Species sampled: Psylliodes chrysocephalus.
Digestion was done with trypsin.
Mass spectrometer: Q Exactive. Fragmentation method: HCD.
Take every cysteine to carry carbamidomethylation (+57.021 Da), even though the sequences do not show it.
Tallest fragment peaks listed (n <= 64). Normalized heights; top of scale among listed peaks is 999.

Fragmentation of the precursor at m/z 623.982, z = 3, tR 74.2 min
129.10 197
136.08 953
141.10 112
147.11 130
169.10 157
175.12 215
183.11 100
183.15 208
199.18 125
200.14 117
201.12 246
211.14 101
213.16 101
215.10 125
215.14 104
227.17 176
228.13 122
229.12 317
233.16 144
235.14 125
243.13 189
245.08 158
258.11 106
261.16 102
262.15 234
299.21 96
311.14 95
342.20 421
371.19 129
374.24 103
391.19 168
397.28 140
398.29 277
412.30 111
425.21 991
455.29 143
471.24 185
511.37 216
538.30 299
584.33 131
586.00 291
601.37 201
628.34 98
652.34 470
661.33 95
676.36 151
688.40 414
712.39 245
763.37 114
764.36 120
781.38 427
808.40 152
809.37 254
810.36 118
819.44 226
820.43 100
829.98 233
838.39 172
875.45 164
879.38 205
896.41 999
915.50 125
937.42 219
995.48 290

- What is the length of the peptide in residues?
  It contains 15 residues.

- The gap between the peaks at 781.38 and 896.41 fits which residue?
  The gap amounts to 115.03; the matching residue is aspartate (D) at residue mass 115.03.

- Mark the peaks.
  m/z 175.12: y_1
m/z 262.15: y_2
m/z 425.21: y_3
m/z 538.30: y_4
m/z 652.34: y_5
m/z 781.38: y_6
m/z 896.41: y_7
m/z 995.48: y_8
m/z 229.12: b_2
m/z 342.20: b_3
m/z 455.29: b_4
m/z 584.33: b_5
m/z 712.39: b_6
m/z 875.45: b_7
m/z 763.37: y_6-H2O
m/z 764.36: y_6-NH3
m/z 879.38: y_7-NH3
m/z 201.12: a_2
m/z 199.18: internal-LL-CO
m/z 200.14: internal-NI-CO
m/z 215.10: internal-VD
m/z 215.14: internal-LE-CO
m/z 227.17: internal-LL
m/z 228.13: internal-NI
m/z 243.13: internal-LE
m/z 245.08: internal-DE
m/z 258.11: internal-EQ
m/z 371.19: internal-LEQ
m/z 471.24: internal-DLLE
m/z 136.08: Y immonium

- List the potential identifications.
  LDLLEQYVDENIYSR (confidence 99%)

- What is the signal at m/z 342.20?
  mz=342.20; ion=b_3; description=the first 3 residues (LDL), charge 1+

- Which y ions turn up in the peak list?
  y1, y2, y3, y4, y5, y6, y7 and y8.